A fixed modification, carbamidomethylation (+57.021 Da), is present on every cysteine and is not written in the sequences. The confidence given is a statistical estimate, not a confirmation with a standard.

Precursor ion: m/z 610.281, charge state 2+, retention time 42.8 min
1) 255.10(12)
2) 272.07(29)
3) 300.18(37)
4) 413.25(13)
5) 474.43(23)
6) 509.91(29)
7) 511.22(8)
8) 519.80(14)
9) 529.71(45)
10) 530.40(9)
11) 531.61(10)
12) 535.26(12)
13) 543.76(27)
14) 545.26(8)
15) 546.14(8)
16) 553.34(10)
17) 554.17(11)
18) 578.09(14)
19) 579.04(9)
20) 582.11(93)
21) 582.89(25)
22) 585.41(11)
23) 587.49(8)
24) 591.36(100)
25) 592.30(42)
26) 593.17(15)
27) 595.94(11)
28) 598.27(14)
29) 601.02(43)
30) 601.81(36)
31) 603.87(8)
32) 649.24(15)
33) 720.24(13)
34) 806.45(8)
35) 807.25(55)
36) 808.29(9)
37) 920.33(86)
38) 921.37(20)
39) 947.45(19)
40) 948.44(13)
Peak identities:
578.09  y4
649.24  y5 +A
720.24  y6 +A
807.25  y7 +S
920.33  y8 +L
300.18  b2 +WL
413.25  b3 +L
543.76  b9++
553.34  b5-H2O
272.07  a2
601.02  prec-H2O++
808.29  y7 isotope
Candidate: WLLSAAHCFD (very strong)
Intensity explained: 36%
Cleavages seen: 6 of 9
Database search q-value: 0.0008
Measured neutral mass: 1218.547 Da
Peptide ends: one end was not made by the enzyme

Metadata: Conditions of this sample: run type: standard; material: synthetic tryptic peptide pool. The instrument in this experiment was Orbitrap Fusion ETD; ions were fragmented by CID. Low-resolution MS/MS; allow 0.5 m/z on fragment masses. The sample consists of synthetic peptides.